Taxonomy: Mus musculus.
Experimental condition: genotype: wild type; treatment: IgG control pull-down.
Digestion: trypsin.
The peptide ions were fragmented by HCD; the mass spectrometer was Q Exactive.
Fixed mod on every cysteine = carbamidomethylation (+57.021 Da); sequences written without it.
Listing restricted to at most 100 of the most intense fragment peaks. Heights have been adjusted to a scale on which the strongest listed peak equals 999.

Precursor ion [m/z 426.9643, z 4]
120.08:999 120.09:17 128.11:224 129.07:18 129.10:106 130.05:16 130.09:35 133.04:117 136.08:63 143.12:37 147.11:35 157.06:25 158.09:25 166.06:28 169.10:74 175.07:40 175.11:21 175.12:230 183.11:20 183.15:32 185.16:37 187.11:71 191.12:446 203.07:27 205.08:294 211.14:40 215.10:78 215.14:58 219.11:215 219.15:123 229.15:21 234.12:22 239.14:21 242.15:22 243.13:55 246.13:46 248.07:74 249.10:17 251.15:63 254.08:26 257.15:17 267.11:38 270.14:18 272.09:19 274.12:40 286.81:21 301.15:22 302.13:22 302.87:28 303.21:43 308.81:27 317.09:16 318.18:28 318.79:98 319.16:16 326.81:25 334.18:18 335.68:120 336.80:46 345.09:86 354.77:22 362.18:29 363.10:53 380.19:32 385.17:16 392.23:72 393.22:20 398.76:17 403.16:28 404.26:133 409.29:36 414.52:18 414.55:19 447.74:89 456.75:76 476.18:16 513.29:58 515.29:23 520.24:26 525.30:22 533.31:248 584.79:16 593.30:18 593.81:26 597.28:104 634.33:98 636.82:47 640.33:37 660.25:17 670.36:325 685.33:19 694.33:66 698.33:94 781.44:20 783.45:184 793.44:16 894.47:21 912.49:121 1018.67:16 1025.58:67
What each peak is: 175.12 y_1 +R; 303.21 y_2 +K; 404.26 y_3 +T; 533.31 y_4 +E; 670.36 y_5 +H; 335.68 y_5^2; 783.45 y_6 +L; 392.23 y_6^2; 912.49 y_7 +Q[+0.9840]; 456.75 y_7^2; 1025.58 y_8 +L; 513.29 y_8^2; 593.30 y_9^2 +C; 636.82 y_10^2 +S; 694.33 y_11^2 +D; 219.11 b_2 +AF; 318.18 b_3 +V; 520.24 b_5 +DS; 158.09 y_1-NH3; 515.29 y_4-H2O; 894.47 y_7-H2O; 447.74 y_7-H2O^2; 584.79 y_9-NH3^2; 685.33 y_11-H2O^2; 191.12 a_2; 175.07 internal-DS-CO; 187.11 internal-VD-CO; 203.07 internal-DS; 215.10 internal-VD; 215.14 internal-LQ[+0.9840]-CO; 243.13 internal-LQ[+0.9840]; 246.13 internal-CL-CO; 248.07 internal-SC; 249.10 internal-HE-H2O; 251.15 internal-LH; 267.11 internal-HE; 274.12 internal-CL; 302.13 internal-VDS; 345.09 internal-DSC-H2O; 363.10 internal-DSC; 380.19 internal-Q[+0.9840]LH; 403.16 internal-CLQ[+0.9840]; 476.18 internal-DSCL; 120.08 imm. F; 133.04 imm. C(cam); 593.81 y_9^2 isotope
Putative IDs:
1. AFVDSCLQ[+0.9840]LHETKR, 99%
Molecular formula: C73H117N21O24S | Monoisotopic mass: 1703.8301 Da | From protein: Long-chain specific acyl-CoA dehydrogenase, mitochondrial (Acadl, P51174) | Location: 346-359 | Protein's organism: Mus musculus | Precursor neutral mass: 1703.828 Da